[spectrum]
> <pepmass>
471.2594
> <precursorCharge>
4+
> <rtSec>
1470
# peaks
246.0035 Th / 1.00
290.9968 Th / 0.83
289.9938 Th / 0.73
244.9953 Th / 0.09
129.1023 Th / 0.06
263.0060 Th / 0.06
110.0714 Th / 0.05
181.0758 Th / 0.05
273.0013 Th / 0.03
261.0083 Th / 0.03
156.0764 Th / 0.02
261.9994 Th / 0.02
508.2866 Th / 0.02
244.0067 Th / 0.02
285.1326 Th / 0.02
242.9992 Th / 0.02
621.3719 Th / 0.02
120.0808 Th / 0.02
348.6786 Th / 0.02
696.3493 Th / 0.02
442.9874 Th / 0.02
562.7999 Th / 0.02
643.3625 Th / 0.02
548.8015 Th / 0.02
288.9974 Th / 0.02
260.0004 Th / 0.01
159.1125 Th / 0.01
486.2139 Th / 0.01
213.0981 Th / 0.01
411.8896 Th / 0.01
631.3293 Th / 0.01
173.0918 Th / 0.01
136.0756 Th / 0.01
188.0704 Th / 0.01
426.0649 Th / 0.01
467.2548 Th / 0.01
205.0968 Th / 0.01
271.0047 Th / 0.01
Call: TRNPQTARQAHLYRGI
Estimated probability: 90%
PTMs: none | Calculated mass: 1881.0082 Da | Bond coverage: 4 of 15 | From protein: Pyruvate kinase PKM (PKM, P14618) | Protein's organism: Homo sapiens | Measured neutral mass: 1881.008 Da | Residues the ladder does not order: T1-Q5, T6-A10, Y13-I16
Explained peaks:
  110.07 imm. H
  508.29 y4
  621.37 y5
  562.80 b10^2
  643.36 y11^2
  548.80 y9-17^2
  631.33 b11^2
  136.08 imm. Y

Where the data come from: The study covers Escherichia coli and Homo sapiens. Recorded for this sample: strain: A549; material: cells. Note that the peptides were measured with no protease digestion. Fragmentation: HCD; instrument: Orbitrap Exploris 480.